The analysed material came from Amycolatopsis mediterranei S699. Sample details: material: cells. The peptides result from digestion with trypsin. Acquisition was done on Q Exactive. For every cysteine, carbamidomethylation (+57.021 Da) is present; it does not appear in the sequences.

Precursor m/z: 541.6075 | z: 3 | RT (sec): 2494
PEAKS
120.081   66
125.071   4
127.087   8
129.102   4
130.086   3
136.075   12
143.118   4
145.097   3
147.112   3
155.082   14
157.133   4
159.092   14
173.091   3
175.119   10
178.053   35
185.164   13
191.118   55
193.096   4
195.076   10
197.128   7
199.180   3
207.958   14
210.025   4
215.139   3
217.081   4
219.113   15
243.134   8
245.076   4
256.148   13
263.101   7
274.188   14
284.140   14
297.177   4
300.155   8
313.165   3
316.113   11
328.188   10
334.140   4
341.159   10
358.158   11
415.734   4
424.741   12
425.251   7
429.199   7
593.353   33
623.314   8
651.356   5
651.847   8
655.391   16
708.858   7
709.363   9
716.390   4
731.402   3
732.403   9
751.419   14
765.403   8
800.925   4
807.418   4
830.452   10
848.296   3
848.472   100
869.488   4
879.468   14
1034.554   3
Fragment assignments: 175.119 -> y1, 593.353 -> y5, 297.177 -> y5^2, 751.419 -> y7, 848.472 -> y8, 424.741 -> y8^2, 1034.554 -> y9, 219.113 -> b2, 334.140 -> b3, 415.734 -> y8-H2O^2, 191.118 -> a2, 127.087 -> internal GP-CO, 155.082 -> internal GP, 217.081 -> internal DT, 263.101 -> internal FD, 284.140 -> internal PW, 341.159 -> internal GPW, 120.081 -> imm F, 159.092 -> imm W
Peptide: AFDTGPWPGTPAHLR (confidence 99%)
Modifications: none | Formula: C75H107N21O20 | Calculated mass: 1621.8001 Da | Matched intensity: 53% | Backbone bonds with an ion: 7 of 14 | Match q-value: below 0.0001 | Species: Amycolatopsis mediterranei | Precursor neutral mass: 1621.801 Da | Order not fixed by the main ion series: A1-F2, T4-P6, G9-T10, P11-L14